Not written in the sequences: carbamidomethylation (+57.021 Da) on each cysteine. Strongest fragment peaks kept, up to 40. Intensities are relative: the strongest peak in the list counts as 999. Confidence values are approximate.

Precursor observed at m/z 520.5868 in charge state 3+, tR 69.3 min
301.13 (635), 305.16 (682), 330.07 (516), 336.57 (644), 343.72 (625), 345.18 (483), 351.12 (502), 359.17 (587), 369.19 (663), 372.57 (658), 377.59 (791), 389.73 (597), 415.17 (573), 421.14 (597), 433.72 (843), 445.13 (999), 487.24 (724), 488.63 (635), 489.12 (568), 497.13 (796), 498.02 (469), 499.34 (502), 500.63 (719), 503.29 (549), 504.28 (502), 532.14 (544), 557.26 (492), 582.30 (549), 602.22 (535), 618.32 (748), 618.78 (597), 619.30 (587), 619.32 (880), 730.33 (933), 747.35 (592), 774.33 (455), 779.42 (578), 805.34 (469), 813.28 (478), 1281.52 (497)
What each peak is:
- y4+, 504.28
- y5+ +N, 618.32
- y6+ +E, 747.35
- b2+ +WN, 301.13
- y4-NH3+, 487.24
- y6-NH3+, 730.33
ID: WNVINWENVTER - moderate, 80%
Precursor neutral mass: 1558.739 Da

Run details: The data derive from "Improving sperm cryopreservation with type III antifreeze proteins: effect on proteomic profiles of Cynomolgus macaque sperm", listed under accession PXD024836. Conditions of this sample: organism: Macaca fascicularis; material: sperm. Digestion protease: trypsin. Mass spectrometer: timsTOF Pro.